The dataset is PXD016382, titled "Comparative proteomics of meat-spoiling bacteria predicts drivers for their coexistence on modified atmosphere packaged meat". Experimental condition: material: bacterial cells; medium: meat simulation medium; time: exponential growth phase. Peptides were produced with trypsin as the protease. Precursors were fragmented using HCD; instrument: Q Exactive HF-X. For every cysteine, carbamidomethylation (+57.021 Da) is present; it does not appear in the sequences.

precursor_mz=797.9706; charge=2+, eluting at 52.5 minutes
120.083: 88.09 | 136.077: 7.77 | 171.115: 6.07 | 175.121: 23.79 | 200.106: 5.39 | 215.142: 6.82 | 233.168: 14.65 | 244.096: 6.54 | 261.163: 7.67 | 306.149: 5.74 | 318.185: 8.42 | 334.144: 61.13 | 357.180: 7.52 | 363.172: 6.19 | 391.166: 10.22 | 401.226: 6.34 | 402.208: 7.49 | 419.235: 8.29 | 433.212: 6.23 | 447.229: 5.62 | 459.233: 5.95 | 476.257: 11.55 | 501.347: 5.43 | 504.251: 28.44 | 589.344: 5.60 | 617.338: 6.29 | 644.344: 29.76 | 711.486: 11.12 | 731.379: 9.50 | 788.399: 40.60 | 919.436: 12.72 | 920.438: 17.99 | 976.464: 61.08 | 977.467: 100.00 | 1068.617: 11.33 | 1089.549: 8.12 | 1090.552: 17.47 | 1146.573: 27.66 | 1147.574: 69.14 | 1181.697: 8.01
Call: LTAQLNDQPILQIK
ID confidence: probable, 90%
Elemental formula: C71H123N19O22 | Theoretical neutral mass: 1593.9090 Da | Explained intensity: 5% | Backbone bonds with an ion: 5 of 13 | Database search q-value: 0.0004 | Source protein: Uncharacterized protein (RAK27_02675, A0AAW9JQF5) | Location: 297-310 | Protein's organism: Carnobacterium maltaromaticum
Assignments:
1068.617: y9
711.486: y6
1181.697: y10
215.142: b2
501.347: y4
Likely also present: ADFIGIGMGSPGTVDR [z=2] - y1 175.121, b3 334.144, b4 447.229, b5 504.251, b6 617.338, y6 644.344, y7 731.379, y8 788.399, y9 919.436, y10 976.464, y11 1089.549, y12 1146.573